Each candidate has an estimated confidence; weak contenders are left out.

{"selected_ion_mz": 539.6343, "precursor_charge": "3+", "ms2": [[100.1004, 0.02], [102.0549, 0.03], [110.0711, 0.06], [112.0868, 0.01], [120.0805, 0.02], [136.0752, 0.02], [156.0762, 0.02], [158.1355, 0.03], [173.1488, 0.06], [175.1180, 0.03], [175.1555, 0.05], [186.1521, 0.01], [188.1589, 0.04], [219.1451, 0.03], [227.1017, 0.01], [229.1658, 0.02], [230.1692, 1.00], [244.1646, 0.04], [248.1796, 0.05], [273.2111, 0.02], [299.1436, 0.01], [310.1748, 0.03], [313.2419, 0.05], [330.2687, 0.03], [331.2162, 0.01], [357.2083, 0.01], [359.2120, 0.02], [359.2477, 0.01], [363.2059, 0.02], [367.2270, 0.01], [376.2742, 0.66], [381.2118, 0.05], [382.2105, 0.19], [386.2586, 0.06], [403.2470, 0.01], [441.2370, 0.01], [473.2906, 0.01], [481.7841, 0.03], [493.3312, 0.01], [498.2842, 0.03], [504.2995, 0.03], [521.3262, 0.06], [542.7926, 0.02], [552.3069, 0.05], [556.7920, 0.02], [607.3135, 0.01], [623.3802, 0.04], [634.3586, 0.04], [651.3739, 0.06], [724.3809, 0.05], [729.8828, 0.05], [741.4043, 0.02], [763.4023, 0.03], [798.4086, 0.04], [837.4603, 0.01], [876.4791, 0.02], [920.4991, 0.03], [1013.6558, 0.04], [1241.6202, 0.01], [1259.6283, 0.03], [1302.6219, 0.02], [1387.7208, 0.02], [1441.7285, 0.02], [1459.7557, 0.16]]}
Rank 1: (tmt)-ERPELEEEK(tmt), 0.99
Mods: a TMT 6/10/11-plex tag on the N-terminus and a TMT 6/10/11-plex tag on K9
Elemental formula: C64[13C]8H119N15[15N]2O24
Matched intensity: 53%
Order taken from the database: R2-E4
Peak annotations:
ion	m/z
E immonium	102.0549
R-17 immonium	112.0868
tag ion	230.1692
a1	331.2162
b1	359.2120
y1-17	359.2477
y1	376.2742
b2-17	498.2842
y7-18^2	542.7926
b7^2	556.7920
y3	634.3586
b4-17	724.3809
b4	741.4043
y4	763.4023
b5-17	837.4603
y5	876.4791
b8	1241.6202

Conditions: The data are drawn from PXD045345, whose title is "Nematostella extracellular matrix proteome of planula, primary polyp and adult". Taxonomy: Nematostella vectensis. Sample details: material: decellularized mesoglea (extracellular matrix). The peptides result from digestion with trypsin. For these measurements the instrument was Q Exactive.